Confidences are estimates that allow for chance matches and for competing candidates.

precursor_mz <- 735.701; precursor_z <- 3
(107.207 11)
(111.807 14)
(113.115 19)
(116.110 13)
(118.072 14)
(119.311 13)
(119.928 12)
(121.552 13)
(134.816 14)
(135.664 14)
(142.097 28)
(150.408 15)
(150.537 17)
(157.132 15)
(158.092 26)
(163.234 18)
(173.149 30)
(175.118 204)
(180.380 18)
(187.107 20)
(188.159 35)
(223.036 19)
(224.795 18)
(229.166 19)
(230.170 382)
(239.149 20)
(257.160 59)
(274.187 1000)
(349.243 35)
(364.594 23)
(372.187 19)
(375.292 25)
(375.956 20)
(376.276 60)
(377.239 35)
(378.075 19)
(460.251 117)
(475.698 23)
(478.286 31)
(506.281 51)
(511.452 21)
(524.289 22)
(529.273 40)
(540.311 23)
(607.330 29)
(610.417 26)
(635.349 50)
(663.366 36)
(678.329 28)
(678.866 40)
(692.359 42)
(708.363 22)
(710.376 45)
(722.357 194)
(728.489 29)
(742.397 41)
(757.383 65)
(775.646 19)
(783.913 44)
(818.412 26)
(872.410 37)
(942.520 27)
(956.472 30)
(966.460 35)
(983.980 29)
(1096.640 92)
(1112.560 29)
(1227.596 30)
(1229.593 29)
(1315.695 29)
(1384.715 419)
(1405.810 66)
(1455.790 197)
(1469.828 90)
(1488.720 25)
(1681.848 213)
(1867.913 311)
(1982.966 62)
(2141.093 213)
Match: [TMT6plex]-FETDK[TMT6plex]W[Trp->Kynurenin]DVM[Oxidation]DADVR
Confidence: fairly high, 90%
Mods: a TMT 6/10/11-plex tag on the N-terminus, a TMT 6/10/11-plex tag on K5, oxidation to kynurenine on W6 and oxidation on M9; Calculated monoisotopic mass: 2204.0825 Da; Backbone bonds with an ion: 11 of 13; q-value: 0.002; Residues the ladder does not order: M9-D10, A11-D12
Matched peaks:
ion	m/z
y1-NH3	158.092
y1	175.118
intact tag	230.170
y2-NH3	257.160
y2	274.187
a1	349.243
y3-NH3	372.187
b1	377.239
y4	460.251
a2	478.286
b2	506.281
b5 2+	540.311
b3	607.330
b6 2+	635.349
internal-DK[TMT6plex]W[Trp->Kynurenin]	663.366
b4	722.357
b8 2+	742.397
y7-CH4SO	757.383
y8-CH4SO	872.410
b12 2+	966.460
b7	1384.715
b10-CH4SO	1681.848
b12-CH4SO	1867.913

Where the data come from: The sample was digested using trypsin. Instrument | Orbitrap Fusion Lumos.